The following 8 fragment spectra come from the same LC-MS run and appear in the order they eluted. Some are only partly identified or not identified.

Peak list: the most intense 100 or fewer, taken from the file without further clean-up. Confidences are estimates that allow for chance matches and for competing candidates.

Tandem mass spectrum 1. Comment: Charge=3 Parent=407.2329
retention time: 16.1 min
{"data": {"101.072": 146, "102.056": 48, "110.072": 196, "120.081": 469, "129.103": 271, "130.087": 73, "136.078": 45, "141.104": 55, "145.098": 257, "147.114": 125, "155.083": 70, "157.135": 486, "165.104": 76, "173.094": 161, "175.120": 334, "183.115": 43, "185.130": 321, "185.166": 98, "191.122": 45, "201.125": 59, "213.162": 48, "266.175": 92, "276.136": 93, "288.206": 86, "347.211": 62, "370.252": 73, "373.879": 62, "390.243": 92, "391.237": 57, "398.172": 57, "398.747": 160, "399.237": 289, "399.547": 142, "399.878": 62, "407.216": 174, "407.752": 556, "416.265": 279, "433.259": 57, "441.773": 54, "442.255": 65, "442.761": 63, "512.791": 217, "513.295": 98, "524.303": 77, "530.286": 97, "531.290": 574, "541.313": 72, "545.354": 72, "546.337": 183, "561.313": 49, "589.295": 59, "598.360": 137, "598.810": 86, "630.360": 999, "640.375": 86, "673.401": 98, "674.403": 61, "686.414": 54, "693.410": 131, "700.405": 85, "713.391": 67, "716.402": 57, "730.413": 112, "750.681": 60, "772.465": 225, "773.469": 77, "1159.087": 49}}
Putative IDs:
1. TAFQVQLERK (more likely than not, 75%)
Marked peaks: 147.114 = y1, 673.401 = y5, 772.465 = y6, 524.303 = y8^2, 173.094 = b2, 129.103 = y1-H2O, 130.087 = y1-NH3, 442.255 = y7-NH3^2, 155.083 = b2-H2O, 145.098 = a2, 101.072 = immonium Q, 102.056 = immonium E, 120.081 = immonium F, 442.761 = y7-NH3^2 isotope, 674.403 = y5 isotope, 773.469 = y6 isotope

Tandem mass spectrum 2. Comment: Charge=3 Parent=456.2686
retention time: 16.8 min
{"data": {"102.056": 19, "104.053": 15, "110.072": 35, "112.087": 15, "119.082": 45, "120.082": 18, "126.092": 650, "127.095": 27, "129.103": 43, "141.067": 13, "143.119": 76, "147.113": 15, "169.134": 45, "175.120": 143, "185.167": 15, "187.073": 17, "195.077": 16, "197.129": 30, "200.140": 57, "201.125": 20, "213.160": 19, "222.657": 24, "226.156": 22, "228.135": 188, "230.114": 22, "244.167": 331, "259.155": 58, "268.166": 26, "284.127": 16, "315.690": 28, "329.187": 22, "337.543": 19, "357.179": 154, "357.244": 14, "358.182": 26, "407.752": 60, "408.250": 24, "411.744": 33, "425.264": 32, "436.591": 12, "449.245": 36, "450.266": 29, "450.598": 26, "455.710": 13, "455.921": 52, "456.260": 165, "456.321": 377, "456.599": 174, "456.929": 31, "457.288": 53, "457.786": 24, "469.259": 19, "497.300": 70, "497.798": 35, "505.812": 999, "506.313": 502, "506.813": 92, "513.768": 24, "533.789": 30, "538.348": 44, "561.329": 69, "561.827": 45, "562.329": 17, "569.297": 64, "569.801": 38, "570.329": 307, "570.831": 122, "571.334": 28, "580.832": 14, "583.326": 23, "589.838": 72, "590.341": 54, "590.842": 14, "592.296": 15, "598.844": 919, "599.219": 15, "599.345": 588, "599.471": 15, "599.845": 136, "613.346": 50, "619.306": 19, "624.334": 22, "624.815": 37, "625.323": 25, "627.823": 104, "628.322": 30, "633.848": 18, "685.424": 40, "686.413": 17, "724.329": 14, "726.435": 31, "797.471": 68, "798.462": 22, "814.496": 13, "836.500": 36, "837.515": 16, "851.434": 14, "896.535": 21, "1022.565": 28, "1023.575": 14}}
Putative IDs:
1. K[Acetyl]GEPVAIGRLER (almost certain, 98%)
Molecular formula: C59H103N19O18
Precursor mass error: +8.1 ppm
Explained intensity: 73%
Bond coverage: 7 of 11
Order taken from the database: P4-V5, G8-E11
Marked peaks: 175.120 = y1, 315.690 = y5^2, 814.496 = y7, 407.752 = y7^2, 505.812 = y9^2, 337.543 = y9^3, 570.329 = y10^2, 598.844 = y11^2, 228.135 = b2, 357.179 = b3, 624.334 = b6, 613.346 = y5-NH3, 726.435 = y6-NH3, 797.471 = y7-NH3, 896.535 = y8-NH3, 497.300 = y9-NH3^2, 561.329 = y10-H2O^2, 589.838 = y11-H2O^2, 143.119 = a1, 200.140 = a2, 329.187 = a3, 450.266 = p-H2O^3, 169.134 = int(PV-CO), 187.073 = int(GE), 197.129 = int(PV), 268.166 = int(PVA), 284.127 = int(GEP), 456.260 = int(GRLE), 102.056 = immonium E, 112.087 = immonium R-NH3, 126.092 = immonium K(ac)-NH3, 127.095 = immonium K(ac)-NH3 isotope, 358.182 = b3 isotope, 408.250 = y7^2 isotope, 450.598 = p-H2O^3 isotope, 497.798 = y9-NH3^2 isotope, 506.313 = y9^2 isotope, 506.813 = y9^2 2nd isotope, 561.827 = y10-H2O^2 isotope, 562.329 = y10-H2O^2 2nd isotope, 570.831 = y10^2 isotope, 571.334 = y10^2 2nd isotope, 590.341 = y11-H2O^2 isotope, 590.842 = y11-H2O^2 2nd isotope, 599.345 = y11^2 isotope, 599.845 = y11^2 2nd isotope

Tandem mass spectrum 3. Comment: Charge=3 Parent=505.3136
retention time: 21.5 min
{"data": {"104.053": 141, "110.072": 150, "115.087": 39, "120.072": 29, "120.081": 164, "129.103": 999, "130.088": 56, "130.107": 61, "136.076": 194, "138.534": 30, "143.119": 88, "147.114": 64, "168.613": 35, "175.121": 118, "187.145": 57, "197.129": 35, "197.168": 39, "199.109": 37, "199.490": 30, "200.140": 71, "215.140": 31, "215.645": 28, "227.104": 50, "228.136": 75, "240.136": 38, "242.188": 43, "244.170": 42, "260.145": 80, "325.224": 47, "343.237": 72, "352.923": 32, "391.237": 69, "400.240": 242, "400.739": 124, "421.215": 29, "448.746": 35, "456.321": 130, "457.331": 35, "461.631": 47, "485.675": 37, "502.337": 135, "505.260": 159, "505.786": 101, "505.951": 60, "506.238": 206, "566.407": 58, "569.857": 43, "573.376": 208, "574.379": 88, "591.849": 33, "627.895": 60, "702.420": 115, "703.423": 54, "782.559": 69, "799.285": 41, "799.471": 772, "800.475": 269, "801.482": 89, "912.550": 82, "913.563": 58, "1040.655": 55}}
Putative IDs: no peptide assigned

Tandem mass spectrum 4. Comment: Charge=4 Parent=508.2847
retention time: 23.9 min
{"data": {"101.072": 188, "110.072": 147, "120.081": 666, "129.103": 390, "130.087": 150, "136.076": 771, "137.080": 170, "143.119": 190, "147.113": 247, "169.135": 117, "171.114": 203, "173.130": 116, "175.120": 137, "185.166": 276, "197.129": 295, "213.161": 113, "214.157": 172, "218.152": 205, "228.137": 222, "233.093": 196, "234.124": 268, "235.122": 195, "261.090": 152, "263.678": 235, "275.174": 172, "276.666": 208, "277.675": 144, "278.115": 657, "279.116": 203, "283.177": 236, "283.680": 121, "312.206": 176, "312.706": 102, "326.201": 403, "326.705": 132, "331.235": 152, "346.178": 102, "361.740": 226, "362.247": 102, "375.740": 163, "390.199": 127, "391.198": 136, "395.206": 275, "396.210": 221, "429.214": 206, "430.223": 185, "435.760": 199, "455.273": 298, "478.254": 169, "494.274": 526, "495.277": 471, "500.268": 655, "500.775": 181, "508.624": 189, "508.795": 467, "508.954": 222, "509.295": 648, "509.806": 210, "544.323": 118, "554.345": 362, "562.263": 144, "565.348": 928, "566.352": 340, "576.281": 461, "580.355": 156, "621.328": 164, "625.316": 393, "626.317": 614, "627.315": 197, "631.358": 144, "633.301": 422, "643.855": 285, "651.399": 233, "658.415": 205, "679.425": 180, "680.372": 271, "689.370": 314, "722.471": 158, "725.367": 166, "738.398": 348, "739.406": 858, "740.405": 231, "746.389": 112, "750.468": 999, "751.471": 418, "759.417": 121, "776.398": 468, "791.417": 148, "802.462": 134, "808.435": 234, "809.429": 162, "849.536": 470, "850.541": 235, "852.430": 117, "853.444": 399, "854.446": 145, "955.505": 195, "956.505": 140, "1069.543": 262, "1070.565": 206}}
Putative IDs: no peptide assigned
Seems to contain ions of: VAQRVPVVINFQDPHLAK (4+), giving 147.113 = y1, 171.114 = b2, 218.152 = y2, 331.235 = y3, 455.273 = b4, 554.345 = b5, 565.348 = y5, 680.372 = y6, 808.435 = y7, 849.536 = b8, 955.505 = y8, 1069.543 = y9

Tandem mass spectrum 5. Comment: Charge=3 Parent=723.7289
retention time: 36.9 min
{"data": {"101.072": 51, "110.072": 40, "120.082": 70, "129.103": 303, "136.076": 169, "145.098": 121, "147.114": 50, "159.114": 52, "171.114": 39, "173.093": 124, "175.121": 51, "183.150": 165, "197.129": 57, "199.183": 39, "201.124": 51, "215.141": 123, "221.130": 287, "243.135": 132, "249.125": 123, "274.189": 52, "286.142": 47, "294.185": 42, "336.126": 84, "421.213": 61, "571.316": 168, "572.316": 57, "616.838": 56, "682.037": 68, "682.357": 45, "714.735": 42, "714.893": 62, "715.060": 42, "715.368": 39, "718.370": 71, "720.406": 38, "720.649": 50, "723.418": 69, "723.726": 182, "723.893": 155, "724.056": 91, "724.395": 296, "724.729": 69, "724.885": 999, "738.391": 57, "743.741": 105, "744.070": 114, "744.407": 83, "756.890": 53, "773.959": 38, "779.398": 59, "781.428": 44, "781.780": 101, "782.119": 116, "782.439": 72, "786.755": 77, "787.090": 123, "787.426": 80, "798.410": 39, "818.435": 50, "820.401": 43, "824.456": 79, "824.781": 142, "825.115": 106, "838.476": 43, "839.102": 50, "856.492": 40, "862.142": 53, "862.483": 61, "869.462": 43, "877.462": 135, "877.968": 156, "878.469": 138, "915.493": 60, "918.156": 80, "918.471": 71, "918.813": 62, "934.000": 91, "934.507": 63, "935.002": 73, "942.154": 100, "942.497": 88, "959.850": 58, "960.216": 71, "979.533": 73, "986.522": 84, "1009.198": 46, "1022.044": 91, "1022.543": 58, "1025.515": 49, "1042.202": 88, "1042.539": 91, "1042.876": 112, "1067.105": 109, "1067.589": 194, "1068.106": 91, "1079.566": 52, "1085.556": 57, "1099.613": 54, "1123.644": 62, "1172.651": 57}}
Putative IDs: unknown

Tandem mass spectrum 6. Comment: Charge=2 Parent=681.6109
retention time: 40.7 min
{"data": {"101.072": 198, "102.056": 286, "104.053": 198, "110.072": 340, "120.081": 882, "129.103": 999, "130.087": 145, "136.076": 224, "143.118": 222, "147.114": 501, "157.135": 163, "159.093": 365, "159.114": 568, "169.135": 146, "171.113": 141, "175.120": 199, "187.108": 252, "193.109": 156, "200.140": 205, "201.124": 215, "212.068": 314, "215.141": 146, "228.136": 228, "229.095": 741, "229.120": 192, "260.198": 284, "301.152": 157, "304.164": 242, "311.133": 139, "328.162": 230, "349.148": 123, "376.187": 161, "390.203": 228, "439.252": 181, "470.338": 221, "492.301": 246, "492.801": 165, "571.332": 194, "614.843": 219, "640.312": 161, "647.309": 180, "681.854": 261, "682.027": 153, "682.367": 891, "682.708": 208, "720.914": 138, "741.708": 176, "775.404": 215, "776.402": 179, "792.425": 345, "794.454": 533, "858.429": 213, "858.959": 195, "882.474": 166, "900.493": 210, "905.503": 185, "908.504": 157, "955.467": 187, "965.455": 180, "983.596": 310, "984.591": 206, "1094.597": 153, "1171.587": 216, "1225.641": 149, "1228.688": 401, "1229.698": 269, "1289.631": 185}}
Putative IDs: not identified

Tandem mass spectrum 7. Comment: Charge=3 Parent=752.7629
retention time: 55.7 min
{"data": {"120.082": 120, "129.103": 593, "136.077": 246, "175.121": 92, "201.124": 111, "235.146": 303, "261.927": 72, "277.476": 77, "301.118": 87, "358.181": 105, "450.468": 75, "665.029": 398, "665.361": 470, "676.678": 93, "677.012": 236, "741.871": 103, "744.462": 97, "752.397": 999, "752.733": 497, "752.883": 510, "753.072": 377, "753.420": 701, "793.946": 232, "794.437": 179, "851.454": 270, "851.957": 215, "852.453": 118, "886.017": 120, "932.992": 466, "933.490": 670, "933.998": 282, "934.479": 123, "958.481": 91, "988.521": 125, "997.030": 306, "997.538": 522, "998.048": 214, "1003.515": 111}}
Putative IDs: unidentified

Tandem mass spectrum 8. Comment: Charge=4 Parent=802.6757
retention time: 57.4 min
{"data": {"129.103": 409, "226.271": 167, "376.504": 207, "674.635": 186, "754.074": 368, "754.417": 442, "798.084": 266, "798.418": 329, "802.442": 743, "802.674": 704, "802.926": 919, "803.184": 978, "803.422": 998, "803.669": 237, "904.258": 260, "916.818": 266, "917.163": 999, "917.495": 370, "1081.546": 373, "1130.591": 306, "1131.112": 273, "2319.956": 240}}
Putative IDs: none found

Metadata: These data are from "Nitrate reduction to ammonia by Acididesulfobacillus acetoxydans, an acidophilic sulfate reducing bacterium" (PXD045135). Sample source (organism): Acididesulfobacillus acetoxydans. enzyme=trypsin. The measurements used Orbitrap Exploris 480 as the mass spectrometer and HCD for fragmentation.